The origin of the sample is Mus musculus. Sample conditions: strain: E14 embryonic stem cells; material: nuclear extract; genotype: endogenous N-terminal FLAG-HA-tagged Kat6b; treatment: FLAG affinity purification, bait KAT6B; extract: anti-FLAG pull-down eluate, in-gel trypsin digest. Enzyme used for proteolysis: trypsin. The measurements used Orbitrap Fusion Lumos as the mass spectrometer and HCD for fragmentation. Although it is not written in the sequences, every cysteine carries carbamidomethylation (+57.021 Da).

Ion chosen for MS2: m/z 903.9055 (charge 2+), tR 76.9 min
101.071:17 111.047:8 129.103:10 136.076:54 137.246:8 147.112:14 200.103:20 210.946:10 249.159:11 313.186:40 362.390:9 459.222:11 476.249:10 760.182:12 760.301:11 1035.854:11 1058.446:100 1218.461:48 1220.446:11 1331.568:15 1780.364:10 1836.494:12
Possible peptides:
* QALYLCPSTCSDYTK (90%)
Chemical formula: C77H119N19O27S2
Organism: Mus musculus
Matched peaks: 1058.446: y9 | 136.076: immonium Y | 313.186: b3 | 200.103: b2 | 101.071: a1 | 1331.568: y11 | 147.112: y1 | 459.222: b4-NH3 | 476.249: b4 | 129.103: y1-H2O